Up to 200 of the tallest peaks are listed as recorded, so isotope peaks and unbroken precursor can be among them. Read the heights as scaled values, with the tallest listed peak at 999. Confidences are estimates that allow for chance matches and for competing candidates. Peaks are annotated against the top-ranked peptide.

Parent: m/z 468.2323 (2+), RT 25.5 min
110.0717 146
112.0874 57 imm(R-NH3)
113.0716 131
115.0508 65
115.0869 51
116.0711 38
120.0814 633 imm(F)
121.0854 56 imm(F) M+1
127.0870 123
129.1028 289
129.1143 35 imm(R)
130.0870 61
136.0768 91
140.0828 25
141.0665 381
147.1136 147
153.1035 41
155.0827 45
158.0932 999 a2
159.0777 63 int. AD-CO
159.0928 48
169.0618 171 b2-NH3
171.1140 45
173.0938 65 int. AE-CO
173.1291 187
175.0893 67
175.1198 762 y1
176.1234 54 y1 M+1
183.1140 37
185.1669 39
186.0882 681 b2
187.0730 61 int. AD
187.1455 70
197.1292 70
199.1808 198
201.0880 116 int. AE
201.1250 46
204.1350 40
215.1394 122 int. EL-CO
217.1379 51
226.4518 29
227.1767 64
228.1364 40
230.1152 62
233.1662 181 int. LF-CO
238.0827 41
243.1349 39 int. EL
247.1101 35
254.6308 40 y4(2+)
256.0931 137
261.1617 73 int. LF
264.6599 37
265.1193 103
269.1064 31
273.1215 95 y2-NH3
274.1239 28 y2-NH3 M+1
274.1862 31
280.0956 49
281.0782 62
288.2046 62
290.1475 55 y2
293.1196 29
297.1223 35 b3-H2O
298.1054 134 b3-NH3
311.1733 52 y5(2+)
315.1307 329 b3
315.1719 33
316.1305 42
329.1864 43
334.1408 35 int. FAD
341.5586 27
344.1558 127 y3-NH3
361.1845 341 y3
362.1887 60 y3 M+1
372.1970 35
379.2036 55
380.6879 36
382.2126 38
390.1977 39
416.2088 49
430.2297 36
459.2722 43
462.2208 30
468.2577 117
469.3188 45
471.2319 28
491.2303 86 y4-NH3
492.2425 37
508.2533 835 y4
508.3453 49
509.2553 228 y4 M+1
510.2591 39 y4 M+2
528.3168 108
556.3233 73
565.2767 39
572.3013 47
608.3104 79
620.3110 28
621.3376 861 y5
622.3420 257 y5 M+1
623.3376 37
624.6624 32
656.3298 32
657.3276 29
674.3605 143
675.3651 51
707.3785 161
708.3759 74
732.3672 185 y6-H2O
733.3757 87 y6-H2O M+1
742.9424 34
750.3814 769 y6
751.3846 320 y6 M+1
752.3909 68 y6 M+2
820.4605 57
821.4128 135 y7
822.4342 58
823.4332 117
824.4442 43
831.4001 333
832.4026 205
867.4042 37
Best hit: NAELFADR, 99%
Molecular formula: C40H62N12O14 | Precursor error: -0.9 ppm | Cleavages seen: 7 of 7 | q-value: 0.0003 | Measured neutral mass: 934.450 Da | Residues the ladder does not order: none

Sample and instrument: Digested with trypsin. Dissociation method: HCD.